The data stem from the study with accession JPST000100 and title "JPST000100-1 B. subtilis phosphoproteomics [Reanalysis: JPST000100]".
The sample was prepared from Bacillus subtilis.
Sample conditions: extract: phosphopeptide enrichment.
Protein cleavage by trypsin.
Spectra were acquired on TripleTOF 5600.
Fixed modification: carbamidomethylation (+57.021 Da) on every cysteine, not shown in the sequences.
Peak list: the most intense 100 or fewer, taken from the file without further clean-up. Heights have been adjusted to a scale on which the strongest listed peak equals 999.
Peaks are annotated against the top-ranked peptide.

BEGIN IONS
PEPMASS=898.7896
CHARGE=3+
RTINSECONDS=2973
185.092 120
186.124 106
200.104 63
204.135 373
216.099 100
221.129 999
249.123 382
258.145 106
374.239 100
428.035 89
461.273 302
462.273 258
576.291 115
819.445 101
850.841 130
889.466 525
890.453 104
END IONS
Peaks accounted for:
221.129,a2
889.466,y9
249.123,b2
204.135,y2
461.273,y5
576.291,y6
186.124,y2-H2O
258.145,int(SGI)
374.239,y4
216.099,int(TN)
Suggested sequence: TFTTNGKTYHYYSLKALEDSGIGK
Estimated confidence: fairly high
Could also be: none in contention
Mods: none; Mass error: +4.9 ppm; Matched intensity: 78%; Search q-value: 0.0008; From protein: Aconitate hydratase A (citB, P09339); Observed mass: 2693.347 Da; Stretches of unproven order: T1-F2, T3-K15, A16-E18, G21-I22, G23-K24